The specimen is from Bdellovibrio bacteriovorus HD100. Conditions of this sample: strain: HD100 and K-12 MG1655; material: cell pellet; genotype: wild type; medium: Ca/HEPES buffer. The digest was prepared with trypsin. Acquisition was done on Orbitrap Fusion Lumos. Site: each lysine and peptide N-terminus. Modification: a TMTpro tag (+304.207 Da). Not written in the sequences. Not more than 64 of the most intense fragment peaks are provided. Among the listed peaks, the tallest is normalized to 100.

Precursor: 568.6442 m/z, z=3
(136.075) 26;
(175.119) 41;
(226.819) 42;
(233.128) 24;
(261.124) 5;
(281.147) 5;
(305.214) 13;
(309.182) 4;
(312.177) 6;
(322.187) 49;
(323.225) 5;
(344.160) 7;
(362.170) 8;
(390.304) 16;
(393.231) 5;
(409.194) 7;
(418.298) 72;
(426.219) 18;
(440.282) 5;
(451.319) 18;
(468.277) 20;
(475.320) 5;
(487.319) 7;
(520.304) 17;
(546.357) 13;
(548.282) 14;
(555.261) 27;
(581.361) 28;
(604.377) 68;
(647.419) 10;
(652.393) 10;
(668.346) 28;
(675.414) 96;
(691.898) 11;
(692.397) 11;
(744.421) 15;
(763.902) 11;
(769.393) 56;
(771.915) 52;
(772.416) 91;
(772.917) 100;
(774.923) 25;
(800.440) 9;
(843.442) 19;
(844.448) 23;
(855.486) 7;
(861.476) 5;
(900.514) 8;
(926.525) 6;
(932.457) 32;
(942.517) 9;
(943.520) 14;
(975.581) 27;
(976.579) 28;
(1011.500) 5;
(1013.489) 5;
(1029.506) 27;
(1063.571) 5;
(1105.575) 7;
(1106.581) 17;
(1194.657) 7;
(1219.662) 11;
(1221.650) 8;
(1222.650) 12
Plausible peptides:
* LWAPYTIENHR - firm
Modifications: only the fixed ones
Elemental formula: C73[13C]7H119N19[15N]2O20
Calculated monoisotopic mass: 1702.9116 Da
Intensity explained: 41%
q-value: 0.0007
Source protein: Methyltransferase (Bd0643, Q6MQ42)
Protein positions: 69-79
Organism: Bdellovibrio bacteriovorus
Fragment ions:
- y1, 175.119
- y2, 312.177
- y3, 426.219
- y4, 555.261
- y5, 668.346
- y6, 769.393
- y7, 932.457
- y8, 1029.506
- b1, 418.298
- b2, 604.377
- b3, 675.414
- y3-NH3, 409.194
- y8-H2O, 1011.500
- a1, 390.304
- a3, 647.419
- internal-PYT-H2O, 344.160
- internal-PYT, 362.170
- imm(Y), 136.075
- intact tag, 305.214